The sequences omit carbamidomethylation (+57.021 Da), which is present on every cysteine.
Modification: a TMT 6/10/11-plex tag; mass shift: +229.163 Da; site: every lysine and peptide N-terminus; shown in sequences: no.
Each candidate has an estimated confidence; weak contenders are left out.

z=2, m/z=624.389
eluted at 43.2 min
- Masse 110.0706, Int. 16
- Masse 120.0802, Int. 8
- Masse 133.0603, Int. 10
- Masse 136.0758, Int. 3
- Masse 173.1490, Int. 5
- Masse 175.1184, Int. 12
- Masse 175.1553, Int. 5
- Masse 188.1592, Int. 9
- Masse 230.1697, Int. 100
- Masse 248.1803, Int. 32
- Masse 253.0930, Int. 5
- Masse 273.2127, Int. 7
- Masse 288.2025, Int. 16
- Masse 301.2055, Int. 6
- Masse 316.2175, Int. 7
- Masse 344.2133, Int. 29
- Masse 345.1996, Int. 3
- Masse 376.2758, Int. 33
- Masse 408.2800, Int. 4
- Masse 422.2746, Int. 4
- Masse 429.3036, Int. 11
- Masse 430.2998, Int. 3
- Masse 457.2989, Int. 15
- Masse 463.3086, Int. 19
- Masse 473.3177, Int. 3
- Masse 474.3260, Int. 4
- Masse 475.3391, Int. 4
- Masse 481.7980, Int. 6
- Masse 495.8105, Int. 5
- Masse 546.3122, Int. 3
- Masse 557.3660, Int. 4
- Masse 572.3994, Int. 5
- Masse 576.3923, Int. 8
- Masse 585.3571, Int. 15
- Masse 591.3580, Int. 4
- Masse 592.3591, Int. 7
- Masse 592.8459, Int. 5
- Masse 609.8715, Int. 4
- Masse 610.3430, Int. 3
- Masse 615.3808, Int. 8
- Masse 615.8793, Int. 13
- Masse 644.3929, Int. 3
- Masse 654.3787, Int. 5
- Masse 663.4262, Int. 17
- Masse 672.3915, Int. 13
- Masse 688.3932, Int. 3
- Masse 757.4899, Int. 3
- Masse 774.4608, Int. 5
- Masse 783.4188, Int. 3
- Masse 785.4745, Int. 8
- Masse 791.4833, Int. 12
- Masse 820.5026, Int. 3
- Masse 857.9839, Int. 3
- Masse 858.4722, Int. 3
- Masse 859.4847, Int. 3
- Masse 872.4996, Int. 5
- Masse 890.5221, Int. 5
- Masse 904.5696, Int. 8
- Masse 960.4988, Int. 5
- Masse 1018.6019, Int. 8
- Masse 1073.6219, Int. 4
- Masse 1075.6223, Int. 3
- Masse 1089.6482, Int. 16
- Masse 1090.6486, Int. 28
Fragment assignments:
* 376.2758 = y1 +K
* 463.3086 = y2 +S
* 576.3923 = y3 +L
* 663.4262 = y4 +S
* 791.4833 = y5 +Q
* 904.5696 = y6 +L
* 344.2133 = b1 +N
* 457.2989 = b2 +L
* 585.3571 = b3 +Q
* 672.3915 = b4 +S
* 785.4745 = b5 +L
* 872.4996 = b6 +S
* 774.4608 = y5-NH3
* 654.3787 = b4-H2O
* 316.2175 = a1
* 429.3036 = a2
* 557.3660 = a3
* 644.3929 = a4
* 615.3808 = prec-H2O^2
* 615.8793 = prec-NH3^2
* 230.1697 = whole tag
Matches:
1. NLQSLSK - confident
Molecular formula: C49[13C]8H100N12[15N]2O16; Theoretical neutral mass: 1246.7651 Da; Intensity explained: 54%; Backbone bonds with an ion: 6 of 6; Precursor neutral mass: 1246.763 Da

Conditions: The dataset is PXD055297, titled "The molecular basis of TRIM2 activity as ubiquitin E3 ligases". Organisms in this study: Homo sapiens and Mus musculus. Lysis, reduction/alkylation, SP3 trypsin digestion, TMT isobaric labelling, pooling, offline high pH reversed-phase fractionation; nanoLC C18 with DDA on Orbitrap Fusion Lumos, positive mode. Sample details: method: TMT isobaric labelling, high pH reversed-phase fractionation, nanoLC-MS/MS DDA; fraction: fraction 3. The enzyme used for digestion was trypsin. Method used for fragmentation: HCD.